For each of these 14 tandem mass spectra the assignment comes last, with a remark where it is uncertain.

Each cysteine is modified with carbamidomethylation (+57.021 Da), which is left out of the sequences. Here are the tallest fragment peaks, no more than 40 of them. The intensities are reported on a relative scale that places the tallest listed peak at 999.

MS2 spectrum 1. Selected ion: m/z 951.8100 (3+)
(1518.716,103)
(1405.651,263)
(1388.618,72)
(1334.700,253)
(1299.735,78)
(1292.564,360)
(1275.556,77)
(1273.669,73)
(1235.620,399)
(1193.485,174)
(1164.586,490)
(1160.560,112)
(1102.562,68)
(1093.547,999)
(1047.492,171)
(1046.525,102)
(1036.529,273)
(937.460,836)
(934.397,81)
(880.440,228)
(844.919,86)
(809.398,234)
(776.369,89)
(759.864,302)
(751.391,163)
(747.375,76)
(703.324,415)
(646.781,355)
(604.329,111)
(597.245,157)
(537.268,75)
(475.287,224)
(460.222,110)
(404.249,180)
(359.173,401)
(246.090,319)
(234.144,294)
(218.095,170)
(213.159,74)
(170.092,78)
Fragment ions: y2 at 234.14 | y4 at 404.25 | y5 at 475.29 | y6 at 604.33 | y7 at 751.39 | y8 at 880.44 | y9 at 937.46 | y10 at 1036.53 | y11 at 1093.55 | y12 at 1164.59 | y13 at 1235.62 | y14 at 1334.70 | b13-H2O at 1388.62 | int. VL at 213.16
Sequence: [Acetyl]-M[Oxidation]ITGTSQADCAVLIVAAGVGEFEAGISK - 90%
Molecular formula: C122H201N31O43S2

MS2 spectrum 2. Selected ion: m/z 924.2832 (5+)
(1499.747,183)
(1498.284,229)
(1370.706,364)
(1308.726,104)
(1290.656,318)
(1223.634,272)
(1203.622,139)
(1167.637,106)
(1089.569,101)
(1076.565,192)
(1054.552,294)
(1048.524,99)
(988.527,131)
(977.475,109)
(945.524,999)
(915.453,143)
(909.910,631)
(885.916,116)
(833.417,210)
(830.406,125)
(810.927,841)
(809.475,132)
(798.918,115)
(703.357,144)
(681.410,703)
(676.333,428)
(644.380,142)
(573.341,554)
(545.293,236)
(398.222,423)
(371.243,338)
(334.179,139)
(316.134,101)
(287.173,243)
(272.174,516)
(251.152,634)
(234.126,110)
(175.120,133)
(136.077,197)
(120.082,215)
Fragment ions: y1 at 175.12 | y5 at 573.34 | y5^2 at 287.17 | y6 at 644.38 | y9 at 945.52 | y10 at 1076.57 | y11 at 1223.63 | y12 at 1370.71 | y14^2 at 810.93 | b8-H2O at 915.45 | int. LHF at 398.22 | int. LHFF at 545.29 | imm F at 120.08
Sequence: TTCLRFPGQLNADLRKLAVNMVPFPRLHFFMPGFAPLTSR picked at isotope +1 - 30% / TTCLRFPGQLN[Deamidated]ADLRKLAVNMVPFPRLHFFMPGFAPLTSR - 15% / TTCLRFPGQLNADLRKLAVN[Deamidated]MVPFPRLHFFMPGFAPLTSR - 10% / TTCLRFPGQ[Deamidated]LNADLRKLAVNMVPFPRLHFFMPGFAPLTSR - 5%

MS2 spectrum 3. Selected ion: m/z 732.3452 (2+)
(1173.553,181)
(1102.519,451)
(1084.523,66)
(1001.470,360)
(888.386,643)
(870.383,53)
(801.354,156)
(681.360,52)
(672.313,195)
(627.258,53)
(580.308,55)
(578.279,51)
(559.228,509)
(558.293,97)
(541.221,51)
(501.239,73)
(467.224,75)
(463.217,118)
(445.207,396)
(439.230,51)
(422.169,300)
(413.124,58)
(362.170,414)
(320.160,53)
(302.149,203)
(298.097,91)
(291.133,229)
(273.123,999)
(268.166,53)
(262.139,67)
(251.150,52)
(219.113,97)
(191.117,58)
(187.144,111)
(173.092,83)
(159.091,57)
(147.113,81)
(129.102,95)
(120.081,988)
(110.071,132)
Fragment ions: y1 at 147.11 | y2 at 262.14 | y3 at 422.17 | y4 at 559.23 | y5 at 672.31 | y6 at 801.35 | y7 at 888.39 | y8 at 1001.47 | y8^2 at 501.24 | y9 at 1102.52 | y10 at 1173.55 | b2 at 291.13 | b3 at 362.17 | b4 at 463.22 | y1-H2O at 129.10 | y4-H2O at 541.22 | y7-H2O at 870.38 | y10-H2O^2 at 578.28 | b2-H2O at 273.12 | b4-H2O at 445.21 | b5-H2O at 558.29 | int. AT at 173.09 | int. FA-CO at 191.12 | int. FA at 219.11 | int. LH at 251.15 | int. HC at 298.10 | int. FAT-H2O at 302.15 | int. FAT at 320.16 | int. HCD at 413.12 | int. SELH at 467.22 | imm H at 110.07 | imm F at 120.08
Sequence: [Acetyl]-TFATLSELHCDK - 99%
Molecular formula: C63H98N16O22S

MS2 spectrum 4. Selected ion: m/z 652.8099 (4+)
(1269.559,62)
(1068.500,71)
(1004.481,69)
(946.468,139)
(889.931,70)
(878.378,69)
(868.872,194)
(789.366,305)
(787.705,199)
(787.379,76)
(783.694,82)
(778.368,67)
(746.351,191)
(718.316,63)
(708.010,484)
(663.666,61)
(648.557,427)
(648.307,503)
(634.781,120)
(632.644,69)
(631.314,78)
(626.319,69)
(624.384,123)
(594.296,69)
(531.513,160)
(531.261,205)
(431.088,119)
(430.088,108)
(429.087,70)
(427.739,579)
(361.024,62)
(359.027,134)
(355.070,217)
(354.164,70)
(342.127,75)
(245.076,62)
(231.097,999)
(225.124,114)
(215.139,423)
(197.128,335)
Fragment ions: y2 at 231.10 | y7^2 at 427.74 | y15^3 at 632.64 | y17^3 at 708.01 | y18^3 at 746.35 | y19^3 at 789.37 | y16-NH3^2 at 1004.48 | b2-H2O at 225.12 | b3-H2O at 354.16 | b12-H2O^2 at 718.32 | b14-H2O^2 at 868.87 | a2 at 215.14 | prec-H2O^4 at 648.31 | prec-NH3^4 at 648.56 | int. ED at 245.08 | int. EDP at 342.13
Sequence: EIEDPEDRKPEDWDERPKIPD - 90%
Molecular formula: C112H170N30O42

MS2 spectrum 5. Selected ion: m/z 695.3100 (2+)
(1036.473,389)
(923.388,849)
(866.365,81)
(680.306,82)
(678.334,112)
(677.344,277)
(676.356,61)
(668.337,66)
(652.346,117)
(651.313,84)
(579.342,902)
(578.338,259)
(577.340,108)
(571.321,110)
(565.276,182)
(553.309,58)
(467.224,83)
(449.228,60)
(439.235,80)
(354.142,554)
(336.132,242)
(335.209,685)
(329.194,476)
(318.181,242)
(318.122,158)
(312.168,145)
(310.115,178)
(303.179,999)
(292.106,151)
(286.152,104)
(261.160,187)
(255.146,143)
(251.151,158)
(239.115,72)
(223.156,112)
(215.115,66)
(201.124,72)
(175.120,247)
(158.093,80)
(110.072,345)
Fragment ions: y1 at 175.12 | y2 at 303.18 | y4 at 565.28 | y5 at 680.31 | y7 at 866.37 | y8 at 923.39 | y9 at 1036.47 | b3 at 354.14 | b4 at 467.22 | y1-NH3 at 158.09 | y2-NH3 at 286.15 | b3-H2O at 336.13 | a4 at 439.24 | int. HL-CO at 223.16 | int. TH at 239.12 | int. HL at 251.15 | imm H at 110.07
Sequence: DTHLGGEDFDQR - 99%
Molecular formula: C57H84N18O23

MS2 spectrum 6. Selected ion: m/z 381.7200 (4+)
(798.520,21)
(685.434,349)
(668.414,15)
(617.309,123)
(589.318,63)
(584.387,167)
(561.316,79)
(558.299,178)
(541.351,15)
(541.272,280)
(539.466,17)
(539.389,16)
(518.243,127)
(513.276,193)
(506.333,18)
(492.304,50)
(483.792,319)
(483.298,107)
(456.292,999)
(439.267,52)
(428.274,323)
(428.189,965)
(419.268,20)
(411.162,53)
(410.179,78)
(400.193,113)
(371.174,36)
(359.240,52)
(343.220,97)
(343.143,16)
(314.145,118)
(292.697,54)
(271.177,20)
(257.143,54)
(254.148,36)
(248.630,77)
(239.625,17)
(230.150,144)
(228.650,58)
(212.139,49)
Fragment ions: y3 at 359.24 | y4 at 456.29 | y4^2 at 228.65 | y5 at 584.39 | y5^2 at 292.70 | y6 at 685.43 | y6^2 at 343.22 | y7 at 798.52 | y8^2 at 428.27 | y9^2 at 492.30 | b2 at 314.15 | b3 at 428.19 | b4 at 541.27 | y2-NH3 at 271.18 | y4-NH3 at 439.27 | y6-NH3 at 668.41 | y8-H2O^2 at 419.27 | y9-H2O^2 at 483.30 | y9-NH3^2 at 483.79 | b3-H2O at 410.18 | b3-NH3 at 411.16 | a3 at 400.19 | a4 at 513.28 | int. TK-H2O at 212.14 | int. TK at 230.15
Sequence: [Acetyl]-RDNIQGITKPAIR - 99%
Molecular formula: C65H114N22O20

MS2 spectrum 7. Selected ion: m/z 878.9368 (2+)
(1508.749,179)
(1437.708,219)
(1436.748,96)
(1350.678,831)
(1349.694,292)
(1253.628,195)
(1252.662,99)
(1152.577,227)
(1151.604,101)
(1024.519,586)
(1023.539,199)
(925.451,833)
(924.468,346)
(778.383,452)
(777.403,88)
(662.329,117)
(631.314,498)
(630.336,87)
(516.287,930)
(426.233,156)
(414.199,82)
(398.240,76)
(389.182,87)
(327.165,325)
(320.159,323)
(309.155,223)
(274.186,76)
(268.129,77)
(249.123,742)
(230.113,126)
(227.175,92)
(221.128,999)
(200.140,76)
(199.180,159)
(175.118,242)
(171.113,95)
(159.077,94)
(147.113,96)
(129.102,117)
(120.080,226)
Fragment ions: y1 at 175.12 | y2 at 274.19 | y5 at 516.29 | y6 at 631.31 | y7 at 778.38 | y8 at 925.45 | y9 at 1024.52 | y10 at 1152.58 | y11 at 1253.63 | y12 at 1350.68 | y13 at 1437.71 | y14 at 1508.75 | b2 at 249.12 | b3 at 320.16 | b4-H2O at 389.18 | a2 at 221.13 | int. AS at 159.08 | int. TQ at 230.11 | int. PTQ-H2O at 309.16 | int. PTQ at 327.17 | int. SPTQ at 414.20 | int. PTQV at 426.23 | imm F at 120.08
Sequence: TFASPTQVFFN[Deamidated]GANVR - 99%
Molecular formula: C80H117N21O24

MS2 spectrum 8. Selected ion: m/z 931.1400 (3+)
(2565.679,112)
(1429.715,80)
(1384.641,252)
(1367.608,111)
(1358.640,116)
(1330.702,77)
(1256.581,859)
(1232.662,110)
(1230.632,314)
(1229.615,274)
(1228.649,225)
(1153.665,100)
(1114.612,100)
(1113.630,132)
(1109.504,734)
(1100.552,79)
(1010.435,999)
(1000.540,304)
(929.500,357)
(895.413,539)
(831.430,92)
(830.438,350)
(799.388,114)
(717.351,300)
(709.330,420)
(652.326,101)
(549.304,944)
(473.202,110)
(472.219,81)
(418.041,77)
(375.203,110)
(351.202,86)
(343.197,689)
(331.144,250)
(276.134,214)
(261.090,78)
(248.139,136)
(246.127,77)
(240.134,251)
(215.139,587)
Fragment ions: y3 at 351.20 | y5 at 549.30 | y6 at 709.33 | y7 at 895.41 | y8 at 1010.44 | y9 at 1109.50 | y10 at 1256.58 | y11 at 1384.64 | y11-NH3 at 1367.61 | int. QF-CO at 248.14 | int. QF at 276.13 | int. VQF at 375.20
Sequence: VN[Deamidated]AAIAATKSRHSVQFVDWCPTGFK - 70% / VNAAIAATKSRHSVQFVDWCPTGFK picked at isotope +1 - 15%
The 1 Da shift has two readings: isotope or deamidation.

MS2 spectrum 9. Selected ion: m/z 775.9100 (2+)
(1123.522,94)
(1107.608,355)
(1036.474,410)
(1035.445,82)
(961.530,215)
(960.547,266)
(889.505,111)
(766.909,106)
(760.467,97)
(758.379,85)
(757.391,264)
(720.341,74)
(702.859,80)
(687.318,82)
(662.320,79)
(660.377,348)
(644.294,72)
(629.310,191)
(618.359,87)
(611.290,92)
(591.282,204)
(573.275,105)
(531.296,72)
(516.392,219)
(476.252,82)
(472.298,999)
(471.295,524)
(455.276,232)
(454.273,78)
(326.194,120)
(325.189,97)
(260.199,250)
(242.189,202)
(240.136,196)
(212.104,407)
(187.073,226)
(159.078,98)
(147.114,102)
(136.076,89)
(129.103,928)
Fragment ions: y1 at 147.11 | y2 at 260.20 | y4 at 516.39 | y6 at 760.47 | y7 at 889.51 | y8 at 960.55 | y9 at 1107.61 | y10^2 at 618.36 | b2 at 187.07 | b5 at 591.28 | b6 at 662.32 | b9 at 1035.45 | b12^2 at 702.86 | y1-H2O at 129.10 | y2-H2O at 242.19 | b5-H2O at 573.28 | a2 at 159.08 | prec-H2O^2 at 766.91 | int. AEKF at 476.25
Sequence: DAEKFAEEDKKLK - 99%
Molecular formula: C68H111N17O24

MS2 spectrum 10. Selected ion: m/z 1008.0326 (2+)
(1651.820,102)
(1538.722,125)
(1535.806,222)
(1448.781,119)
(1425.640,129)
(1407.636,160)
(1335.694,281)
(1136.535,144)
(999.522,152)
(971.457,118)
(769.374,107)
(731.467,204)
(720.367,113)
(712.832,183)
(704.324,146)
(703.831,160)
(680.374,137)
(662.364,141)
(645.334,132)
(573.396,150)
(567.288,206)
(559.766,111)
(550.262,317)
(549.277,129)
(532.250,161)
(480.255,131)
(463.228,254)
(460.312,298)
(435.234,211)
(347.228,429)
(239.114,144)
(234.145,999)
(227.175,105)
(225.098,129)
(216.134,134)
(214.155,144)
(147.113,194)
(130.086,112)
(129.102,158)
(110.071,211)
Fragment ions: y1 at 147.11 | y2 at 234.15 | y3 at 347.23 | y4 at 460.31 | y5 at 573.40 | y7 at 731.47 | y15 at 1335.69 | y16 at 1448.78 | y17 at 1535.81 | b4 at 480.26 | b5 at 567.29 | b6 at 680.37 | y1-H2O at 129.10 | y1-NH3 at 130.09 | y2-H2O at 216.13 | b4-NH3 at 463.23 | b5-H2O at 549.28 | b5-NH3 at 550.26 | b6-H2O at 662.36 | b7-NH3 at 720.37 | b13-NH3 at 1136.54 | b16-NH3 at 1425.64 | b16-H2O^2 at 712.83 | b17-NH3 at 1538.72 | b17-H2O^2 at 769.37 | b18-NH3 at 1651.82 | a2 at 214.16 | prec-NH3^2 at 999.52 | int. HS at 225.10 | int. LL at 227.18 | int. TH at 239.11 | imm H at 110.07
Sequence: QLTHSLGGGTGSGMGTLLLSK - 45% / QLTHSLGGGTGSGMGTLLISK - 45%
Mass alone cannot separate the I and L versions.

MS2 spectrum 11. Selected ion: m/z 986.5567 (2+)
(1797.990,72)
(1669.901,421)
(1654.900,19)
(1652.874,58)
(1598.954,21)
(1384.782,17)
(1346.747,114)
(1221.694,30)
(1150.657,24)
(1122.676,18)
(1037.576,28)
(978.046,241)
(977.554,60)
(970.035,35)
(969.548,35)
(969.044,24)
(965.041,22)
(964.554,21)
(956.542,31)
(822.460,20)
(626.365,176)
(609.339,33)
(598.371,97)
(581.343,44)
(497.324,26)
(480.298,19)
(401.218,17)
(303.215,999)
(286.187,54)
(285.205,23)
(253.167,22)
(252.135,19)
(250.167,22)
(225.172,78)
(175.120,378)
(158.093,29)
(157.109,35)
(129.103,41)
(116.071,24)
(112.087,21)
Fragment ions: y1 at 175.12 | y2 at 303.22 | y7 at 822.46 | y13 at 1346.75 | b4 at 497.32 | b5 at 626.37 | b10 at 1037.58 | b11 at 1150.66 | b12 at 1221.69 | b13 at 1384.78 | b16 at 1669.90 | b17 at 1797.99 | y1-H2O at 157.11 | y1-NH3 at 158.09 | y2-H2O at 285.21 | y2-NH3 at 286.19 | y3-NH3 at 401.22 | b2-NH3 at 253.17 | b4-NH3 at 480.30 | b5-NH3 at 609.34 | b16-NH3 at 1652.87 | a5 at 598.37 | prec-H2O^2 at 977.55 | prec-NH3^2 at 978.05 | imm R-NH3 at 112.09
Sequence: RIINEPTAAAIAYGLDKR - 90%
Molecular formula: C87H146N26O26

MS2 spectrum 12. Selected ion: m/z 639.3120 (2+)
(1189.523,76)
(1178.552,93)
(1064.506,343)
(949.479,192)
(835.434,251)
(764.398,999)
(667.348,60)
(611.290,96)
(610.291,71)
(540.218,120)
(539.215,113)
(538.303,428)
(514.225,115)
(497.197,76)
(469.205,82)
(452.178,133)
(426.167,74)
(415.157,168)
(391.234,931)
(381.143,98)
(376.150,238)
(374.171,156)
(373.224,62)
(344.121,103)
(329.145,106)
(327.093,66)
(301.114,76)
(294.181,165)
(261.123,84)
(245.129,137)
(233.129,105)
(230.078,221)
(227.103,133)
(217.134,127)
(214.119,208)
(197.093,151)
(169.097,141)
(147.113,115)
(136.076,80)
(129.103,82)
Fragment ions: y1 at 147.11 | y2 at 294.18 | y3 at 391.23 | y4 at 538.30 | y5 at 667.35 | y6 at 764.40 | y7 at 835.43 | y8 at 949.48 | y9 at 1064.51 | y10 at 1178.55 | b2 at 214.12 | b3 at 329.15 | b5 at 514.23 | y1-H2O at 129.10 | y3-H2O at 373.22 | b2-NH3 at 197.09 | b4-NH3 at 426.17 | b5-NH3 at 497.20 | int. AP at 169.10 | int. FP-CO at 217.13 | int. PE at 227.10 | int. ND at 230.08 | int. FP at 245.13 | int. DNA at 301.11 | int. NDN at 344.12 | int. PEF at 374.17 | int. NDNA at 415.16
Sequence: VNDNAPEFPFK - 99%
Molecular formula: C59H84N14O18

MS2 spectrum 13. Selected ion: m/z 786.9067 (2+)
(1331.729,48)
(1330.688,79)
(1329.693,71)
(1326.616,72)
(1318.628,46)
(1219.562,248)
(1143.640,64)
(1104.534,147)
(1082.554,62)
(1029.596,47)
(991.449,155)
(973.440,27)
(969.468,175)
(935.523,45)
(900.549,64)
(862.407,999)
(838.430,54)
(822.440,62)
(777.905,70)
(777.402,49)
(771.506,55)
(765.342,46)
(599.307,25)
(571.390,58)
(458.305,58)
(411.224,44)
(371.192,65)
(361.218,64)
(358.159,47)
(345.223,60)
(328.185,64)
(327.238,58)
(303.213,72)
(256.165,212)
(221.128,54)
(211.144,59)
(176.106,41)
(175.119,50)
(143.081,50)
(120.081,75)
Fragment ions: y1 at 175.12 | y3 at 361.22 | y8 at 862.41 | y9 at 991.45 | y10 at 1104.53 | y11 at 1219.56 | y12 at 1318.63 | y9-H2O at 973.44 | int. LVD at 328.19 | int. DLE at 358.16
Sequence: [Acetyl]-VLVDLEPGTMDSVR - 90%
Molecular formula: C67H113N17O24S

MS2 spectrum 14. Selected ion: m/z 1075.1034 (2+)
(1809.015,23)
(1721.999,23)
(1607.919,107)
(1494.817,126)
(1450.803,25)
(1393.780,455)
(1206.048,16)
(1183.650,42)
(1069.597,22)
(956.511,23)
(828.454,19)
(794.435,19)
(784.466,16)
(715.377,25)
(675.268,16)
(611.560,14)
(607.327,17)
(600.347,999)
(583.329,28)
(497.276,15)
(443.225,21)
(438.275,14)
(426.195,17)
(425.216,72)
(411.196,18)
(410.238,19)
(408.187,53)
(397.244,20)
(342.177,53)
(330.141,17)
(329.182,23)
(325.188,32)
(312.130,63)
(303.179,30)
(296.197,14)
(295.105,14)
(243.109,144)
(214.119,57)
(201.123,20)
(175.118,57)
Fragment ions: y1 at 175.12 | y2 at 303.18 | y5 at 600.35 | y6 at 715.38 | y7 at 828.45 | y8 at 956.51 | y9 at 1069.60 | y10 at 1183.65 | y12 at 1393.78 | y13 at 1494.82 | y14 at 1607.92 | b2 at 214.12 | b3 at 342.18 | y5-NH3 at 583.33 | b4-H2O at 411.20 | int. SL at 201.12 | int. NQ at 243.11 | int. NQS-H2O at 312.13 | int. PLN at 325.19 | int. QSL at 329.18 | int. NQS at 330.14 | int. NQSL at 443.23
Sequence: VNQSLLTPLNLQIDPSIQR - 99%
Molecular formula: C94H161N27O30

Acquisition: Sample organism: Homo sapiens. Ion dissociation was performed by HCD.